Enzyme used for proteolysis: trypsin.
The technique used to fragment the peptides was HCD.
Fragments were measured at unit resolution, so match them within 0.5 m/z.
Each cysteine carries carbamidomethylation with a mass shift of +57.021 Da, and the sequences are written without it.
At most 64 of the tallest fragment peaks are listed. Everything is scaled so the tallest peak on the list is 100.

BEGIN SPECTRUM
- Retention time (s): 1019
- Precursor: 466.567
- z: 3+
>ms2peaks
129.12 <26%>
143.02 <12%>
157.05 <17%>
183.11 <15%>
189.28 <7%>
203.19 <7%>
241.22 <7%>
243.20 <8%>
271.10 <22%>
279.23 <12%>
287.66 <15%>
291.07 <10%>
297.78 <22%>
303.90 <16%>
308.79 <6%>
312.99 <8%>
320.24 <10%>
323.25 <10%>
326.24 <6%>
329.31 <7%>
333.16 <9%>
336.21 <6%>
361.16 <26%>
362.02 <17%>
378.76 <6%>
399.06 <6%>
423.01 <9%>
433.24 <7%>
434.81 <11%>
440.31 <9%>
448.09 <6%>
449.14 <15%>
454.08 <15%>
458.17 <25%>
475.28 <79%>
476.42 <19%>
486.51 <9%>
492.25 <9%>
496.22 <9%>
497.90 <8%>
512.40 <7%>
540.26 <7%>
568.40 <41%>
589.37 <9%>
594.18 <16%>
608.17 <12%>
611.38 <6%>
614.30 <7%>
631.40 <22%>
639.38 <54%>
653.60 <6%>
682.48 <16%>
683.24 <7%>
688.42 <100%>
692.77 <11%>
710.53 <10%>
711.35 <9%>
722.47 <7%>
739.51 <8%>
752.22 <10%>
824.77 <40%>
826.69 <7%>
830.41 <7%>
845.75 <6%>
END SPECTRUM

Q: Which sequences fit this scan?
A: GGRPAEAAGGVNGER - firm, 99%

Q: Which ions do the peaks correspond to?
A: 243.20 (a3); 271.10 (b3); 287.66 (y5^2); 320.24 (b7^2); 361.16 (y3); 458.17 (y4-NH3); 475.28 (y4); 476.42 (y4+i); 568.40 (b6); 614.30 (y6-NH3); 631.40 (y6); 639.38 (b7); 688.42 (y7); 710.53 (b8); 830.41 (y9)

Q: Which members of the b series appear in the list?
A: b3, b6, b7 and b8.

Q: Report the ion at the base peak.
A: The peak at m/z 688.42 comes from y7, that is, the last 7 residues (GGVNGER), charge 1+.